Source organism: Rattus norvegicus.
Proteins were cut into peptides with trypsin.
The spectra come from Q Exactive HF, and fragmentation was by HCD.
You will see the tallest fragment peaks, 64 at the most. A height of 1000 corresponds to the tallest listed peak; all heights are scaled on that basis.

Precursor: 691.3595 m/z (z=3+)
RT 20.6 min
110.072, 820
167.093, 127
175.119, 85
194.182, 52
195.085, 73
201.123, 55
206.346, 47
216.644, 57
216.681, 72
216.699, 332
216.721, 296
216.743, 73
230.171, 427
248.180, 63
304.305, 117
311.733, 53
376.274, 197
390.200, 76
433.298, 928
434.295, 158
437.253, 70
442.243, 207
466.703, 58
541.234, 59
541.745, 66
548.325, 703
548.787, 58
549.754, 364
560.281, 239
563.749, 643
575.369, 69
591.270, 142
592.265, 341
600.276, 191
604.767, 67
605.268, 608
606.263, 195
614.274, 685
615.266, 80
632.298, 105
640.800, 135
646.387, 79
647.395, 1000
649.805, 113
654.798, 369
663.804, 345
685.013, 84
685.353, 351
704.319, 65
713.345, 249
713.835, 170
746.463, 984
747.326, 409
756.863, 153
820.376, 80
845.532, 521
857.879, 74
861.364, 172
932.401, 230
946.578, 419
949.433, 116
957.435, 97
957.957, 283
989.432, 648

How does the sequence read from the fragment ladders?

A precursor at m/z 691.3595 with charge 3+ means a neutral mass of 2071.057 Da.

Starting from water plus a proton (19.018), the y series reads from the C-terminus:
y1 376.274: +357.256 = K(+229.16)
y2 433.298: +57.024 = G
y3 548.325: +115.027 = D
y4 647.395: +99.070 = V
y5 746.463: +99.068 = V
y6 845.532: +99.069 = V
y7 946.578: +101.046 = T
Last y ion to whole peptide (MH+): 1125.49 = a gap, not read here

Series: b; read from: N-terminus; start: a proton (1.007):
b1 390.200: +389.193 = C(+57.02) with the terminal +229.16
b? 632.298: +242.098 = possibly N + Q (order not shown)
b? 747.326: +115.028 = tentatively D
b? 861.364: +114.038 = N
b? 932.401: +71.037 = A
b? 989.432: +57.031 = G

b 989.432 plus y 946.578 differs from the neutral mass plus two protons by 137.06 = H

Putting the steps together: [TMT6plex]-C[Carbamidomethyl]<242.098><115.028>NAGHTVVVDGK[TMT6plex]. This is not a full sequence.

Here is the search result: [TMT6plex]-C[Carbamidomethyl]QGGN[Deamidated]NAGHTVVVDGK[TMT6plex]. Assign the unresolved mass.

242.098: QGG, 242.102 by calculation
115.028: N[Deamidated], 115.027 by calculation
The whole peptide comes to 2071.052 Da, against 2071.057 measured.

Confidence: fairly confident
Fragment ions: 110.072 is imm H | 201.123 is internal TV | 230.171 is cleaved tag | 376.274 is y1 | 390.200 is b1 | 433.298 is y2 | 437.253 is internal HTVV | 548.325 is y3 | 563.749 is b9^2 | 605.268 is b10-H2O^2 | 614.274 is b10^2 | 615.266 is b4-NH3 | 632.298 is b4 | 647.395 is y4 | 654.798 is b11-H2O^2 | 663.804 is b11^2 | 685.353 is p-H2O^3 | 713.345 is b12^2 | 746.463 is y5 | 747.326 is b5 | 820.376 is b14^2 | 845.532 is y6 | 861.364 is b6 | 932.401 is b7 | 946.578 is y7 | 989.432 is b8